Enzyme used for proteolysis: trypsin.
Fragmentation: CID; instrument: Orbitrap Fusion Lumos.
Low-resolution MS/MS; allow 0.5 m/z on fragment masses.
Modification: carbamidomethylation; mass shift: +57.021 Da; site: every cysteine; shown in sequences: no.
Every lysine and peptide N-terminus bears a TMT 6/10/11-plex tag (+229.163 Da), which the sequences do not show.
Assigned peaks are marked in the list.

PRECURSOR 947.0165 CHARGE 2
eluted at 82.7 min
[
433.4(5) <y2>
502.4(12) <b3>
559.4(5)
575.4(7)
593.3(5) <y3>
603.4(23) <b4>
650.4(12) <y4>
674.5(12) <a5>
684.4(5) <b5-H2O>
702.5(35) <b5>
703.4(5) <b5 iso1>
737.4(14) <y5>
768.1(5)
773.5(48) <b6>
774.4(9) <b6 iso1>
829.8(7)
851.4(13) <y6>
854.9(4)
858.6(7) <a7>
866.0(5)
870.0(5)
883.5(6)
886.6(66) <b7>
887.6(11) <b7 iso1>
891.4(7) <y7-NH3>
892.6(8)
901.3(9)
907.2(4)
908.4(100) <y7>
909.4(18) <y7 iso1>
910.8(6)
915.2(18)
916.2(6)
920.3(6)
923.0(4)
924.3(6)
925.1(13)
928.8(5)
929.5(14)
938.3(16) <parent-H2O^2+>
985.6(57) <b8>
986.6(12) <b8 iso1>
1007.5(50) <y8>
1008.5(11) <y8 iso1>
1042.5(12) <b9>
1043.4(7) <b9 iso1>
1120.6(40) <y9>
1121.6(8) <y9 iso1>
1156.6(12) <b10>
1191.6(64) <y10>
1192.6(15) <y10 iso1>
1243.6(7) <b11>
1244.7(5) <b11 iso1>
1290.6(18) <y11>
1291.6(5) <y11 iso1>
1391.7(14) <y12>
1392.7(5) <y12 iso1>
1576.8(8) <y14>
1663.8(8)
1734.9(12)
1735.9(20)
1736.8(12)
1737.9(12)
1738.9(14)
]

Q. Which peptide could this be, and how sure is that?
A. SGQTVALVGNSGCGK
P(correct): 0.99
Next best: none

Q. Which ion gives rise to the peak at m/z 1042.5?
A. What appears at m/z 1042.5 is b9, namely the first 9 residues (SGQTVALVG), charge 1+.

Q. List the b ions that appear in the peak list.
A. b3, b4, b5, b6, b7, b8, b9, b10 and b11.

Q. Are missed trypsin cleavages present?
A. It has none.